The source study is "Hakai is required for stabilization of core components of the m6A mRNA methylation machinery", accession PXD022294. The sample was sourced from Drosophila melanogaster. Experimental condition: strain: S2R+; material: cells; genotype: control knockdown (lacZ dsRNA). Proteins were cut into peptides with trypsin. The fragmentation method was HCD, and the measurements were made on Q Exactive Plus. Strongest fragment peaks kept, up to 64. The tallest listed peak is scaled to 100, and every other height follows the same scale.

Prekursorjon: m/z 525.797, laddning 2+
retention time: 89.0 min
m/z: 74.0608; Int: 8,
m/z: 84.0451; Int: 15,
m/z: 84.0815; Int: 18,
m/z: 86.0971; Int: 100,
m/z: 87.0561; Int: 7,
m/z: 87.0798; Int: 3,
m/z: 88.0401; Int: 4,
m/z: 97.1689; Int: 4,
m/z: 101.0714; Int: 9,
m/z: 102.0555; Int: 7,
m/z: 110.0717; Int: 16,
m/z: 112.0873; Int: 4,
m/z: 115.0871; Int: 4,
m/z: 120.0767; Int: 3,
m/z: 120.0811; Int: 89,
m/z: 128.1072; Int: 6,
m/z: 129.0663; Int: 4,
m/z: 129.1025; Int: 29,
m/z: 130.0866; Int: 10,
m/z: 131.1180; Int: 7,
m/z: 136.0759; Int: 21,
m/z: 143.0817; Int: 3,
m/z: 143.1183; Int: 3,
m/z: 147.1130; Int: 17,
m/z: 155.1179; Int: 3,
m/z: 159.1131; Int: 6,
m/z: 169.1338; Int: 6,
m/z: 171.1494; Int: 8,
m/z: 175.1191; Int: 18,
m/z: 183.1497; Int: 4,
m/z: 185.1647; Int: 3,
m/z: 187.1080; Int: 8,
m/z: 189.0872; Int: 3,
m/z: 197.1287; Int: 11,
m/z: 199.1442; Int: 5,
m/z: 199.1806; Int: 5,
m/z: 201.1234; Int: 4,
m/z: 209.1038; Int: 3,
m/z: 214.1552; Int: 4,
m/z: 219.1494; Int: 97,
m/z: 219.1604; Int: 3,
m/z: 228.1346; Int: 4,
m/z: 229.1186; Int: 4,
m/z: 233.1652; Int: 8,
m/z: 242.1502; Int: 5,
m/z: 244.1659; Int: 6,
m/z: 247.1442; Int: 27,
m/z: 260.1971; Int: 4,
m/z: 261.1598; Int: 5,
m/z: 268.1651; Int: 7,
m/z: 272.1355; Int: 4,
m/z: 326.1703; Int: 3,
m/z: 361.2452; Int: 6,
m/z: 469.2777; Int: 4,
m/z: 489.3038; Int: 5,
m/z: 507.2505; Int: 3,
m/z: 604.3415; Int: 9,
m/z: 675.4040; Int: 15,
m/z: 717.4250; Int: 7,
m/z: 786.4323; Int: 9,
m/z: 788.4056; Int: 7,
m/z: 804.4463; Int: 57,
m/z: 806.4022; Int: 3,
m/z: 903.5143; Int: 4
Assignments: 86.0971 imm L/I, 219.1494 a2, 120.0811 imm F, 804.4463 y7, 129.1025 y1-H2O, 247.1442 b2, 84.0815 imm K-NH3, 147.1130 y1, 675.4040 y6, 84.0451 imm E-H2O, 130.0866 y1-NH3, 101.0714 imm Q, 786.4323 y7-H2O, 74.0608 imm T, 187.1080 SV internal, 102.0555 imm E, 159.1131 SV-CO internal, 361.2452 y3, 489.3038 y4, 903.5143 y8, 229.1186 VE internal, 201.1234 VE-CO internal, 260.1971 y2, 228.1346 VQ internal
Candidate: FVESVQTLK (very strong, 99%)
Modified residues: none
Bonds covered: 7 of 8
From protein: Alsin homolog (Als2, Q9VNZ8)
Protein positions: 1373-1381
Taxon: Drosophila melanogaster
Order not shown by the fragments: S4-V5